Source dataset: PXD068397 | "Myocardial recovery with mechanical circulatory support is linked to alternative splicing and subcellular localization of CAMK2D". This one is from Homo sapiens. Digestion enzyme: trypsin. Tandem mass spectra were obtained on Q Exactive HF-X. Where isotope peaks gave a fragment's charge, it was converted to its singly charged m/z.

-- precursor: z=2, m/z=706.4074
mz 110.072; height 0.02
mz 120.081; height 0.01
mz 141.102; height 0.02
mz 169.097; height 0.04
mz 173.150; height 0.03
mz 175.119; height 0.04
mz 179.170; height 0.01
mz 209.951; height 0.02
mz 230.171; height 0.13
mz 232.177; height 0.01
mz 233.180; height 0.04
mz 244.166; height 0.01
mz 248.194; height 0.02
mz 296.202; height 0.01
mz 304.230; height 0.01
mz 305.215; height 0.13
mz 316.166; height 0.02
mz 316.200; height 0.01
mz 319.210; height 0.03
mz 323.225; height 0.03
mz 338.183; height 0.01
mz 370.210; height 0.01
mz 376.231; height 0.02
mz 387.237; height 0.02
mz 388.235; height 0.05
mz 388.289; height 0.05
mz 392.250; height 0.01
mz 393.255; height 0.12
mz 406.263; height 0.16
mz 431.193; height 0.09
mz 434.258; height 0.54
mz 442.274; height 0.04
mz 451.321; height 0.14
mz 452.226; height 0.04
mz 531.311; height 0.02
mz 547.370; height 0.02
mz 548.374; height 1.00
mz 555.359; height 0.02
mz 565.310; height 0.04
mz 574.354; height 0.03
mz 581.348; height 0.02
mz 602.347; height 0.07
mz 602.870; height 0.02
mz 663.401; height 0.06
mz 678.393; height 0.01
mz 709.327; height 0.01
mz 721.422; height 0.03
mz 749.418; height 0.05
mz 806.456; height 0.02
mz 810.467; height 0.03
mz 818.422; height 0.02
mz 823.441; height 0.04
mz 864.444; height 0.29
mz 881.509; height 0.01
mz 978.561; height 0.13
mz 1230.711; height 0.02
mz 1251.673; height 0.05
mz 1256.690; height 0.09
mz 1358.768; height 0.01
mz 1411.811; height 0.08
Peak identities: y1 +K(tmtpro) 451.321 | y2 +P 548.374 | y3 +D 663.401 | y4 +F 810.467 | y5 +A 881.509 | y6 +P 978.561 | b1 +(tmtpro)-E 434.258 | b2 +P 531.311 | b3 +A 602.347 | b4 +F 749.418 | b5 +D 864.444 | a1 406.263 | a3 574.354 | a4 721.422 | prec 1411.811 | internal PA-CO 141.102 | internal PA 169.097 | internal PAF 316.166 | internal PAFD 431.193 | immonium F 120.081 | whole tag 305.215
Proposed peptide: (tmtpro)-EPAFDPK(tmtpro)
Confidence in the match: high
Formula: C53[13C]14H104N10[15N]4O18
Theoretical neutral mass: 1410.8004 Da
Explained intensity: 71%
Bonds covered: 6 of 6
Organism: Homo sapiens
Order not fixed by the main ion series: none